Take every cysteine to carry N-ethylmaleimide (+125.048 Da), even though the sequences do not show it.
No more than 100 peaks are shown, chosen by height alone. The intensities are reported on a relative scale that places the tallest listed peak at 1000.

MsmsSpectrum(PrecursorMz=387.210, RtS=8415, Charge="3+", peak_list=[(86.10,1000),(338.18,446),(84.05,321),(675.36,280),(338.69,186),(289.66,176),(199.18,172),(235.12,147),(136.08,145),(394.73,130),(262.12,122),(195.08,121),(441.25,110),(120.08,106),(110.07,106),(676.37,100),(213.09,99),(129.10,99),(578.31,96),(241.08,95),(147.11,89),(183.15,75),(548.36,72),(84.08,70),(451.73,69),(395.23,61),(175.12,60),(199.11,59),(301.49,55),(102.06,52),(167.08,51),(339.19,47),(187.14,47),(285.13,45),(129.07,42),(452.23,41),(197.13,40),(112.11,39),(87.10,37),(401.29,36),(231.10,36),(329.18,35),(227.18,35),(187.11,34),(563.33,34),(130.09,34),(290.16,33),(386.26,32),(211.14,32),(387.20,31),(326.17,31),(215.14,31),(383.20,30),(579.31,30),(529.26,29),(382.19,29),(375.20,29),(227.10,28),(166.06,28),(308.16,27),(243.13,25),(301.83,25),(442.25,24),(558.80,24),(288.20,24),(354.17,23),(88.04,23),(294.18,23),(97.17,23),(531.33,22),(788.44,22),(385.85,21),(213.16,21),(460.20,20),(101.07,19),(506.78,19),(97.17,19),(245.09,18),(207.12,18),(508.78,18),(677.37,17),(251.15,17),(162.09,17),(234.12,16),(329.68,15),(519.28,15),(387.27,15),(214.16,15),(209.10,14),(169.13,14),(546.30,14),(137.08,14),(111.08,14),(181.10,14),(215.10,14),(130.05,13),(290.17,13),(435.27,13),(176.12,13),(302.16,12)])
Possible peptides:
#1 EEILPHFFK, probability 0.99
Elemental formula: C57H82N12O14 | Theoretical neutral mass: 1158.6073 Da | Share of listed intensity explained: 70% | Bond coverage: 6 of 8 | Neutral mass: 1158.608 Da
Marked peaks: 86.10: imm L/I; 338.18: y5 2+; 84.05: imm E-H2O; 675.36: y5; 338.69: y5 2+ isotope; 289.66: y4 2+; 199.18: internal IL-CO; 235.12: internal PH; 394.73: y6 2+; 441.25: y3; 120.08: imm F; 110.07: imm H; 676.37: y5 isotope; 129.10: y1-H2O; 578.31: y4; 241.08: b2-H2O; 147.11: y1; 183.15: internal LP-CO; 84.08: imm K-NH3; 395.23: y6 2+ isotope; 102.06: a1; 339.19: y5 2+ 2nd isotope; 285.13: internal HF; 87.10: imm L/I isotope; 231.10: a2; 227.18: internal IL; 130.09: y1-NH3; 290.16: y4 2+ isotope; 211.14: internal LP; 215.14: internal EI-CO; 579.31: y4 isotope; 529.26: internal PHFF; 382.19: internal PHF; 243.13: internal EI; 442.25: y3 isotope; 354.17: b3-H2O; 294.18: y2; 788.44: y6; 506.78: y8-H2O 2+; 207.12: internal PH-CO; 677.37: y5 2nd isotope; 111.08: imm H isotope

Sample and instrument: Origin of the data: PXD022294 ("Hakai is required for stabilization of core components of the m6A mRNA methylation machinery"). Material from Drosophila melanogaster was analysed. The sample: strain: S2R+; material: cells; genotype: control knockdown (lacZ dsRNA). enzyme=trypsin. The measurements used Q Exactive Plus as the mass spectrometer and HCD for fragmentation.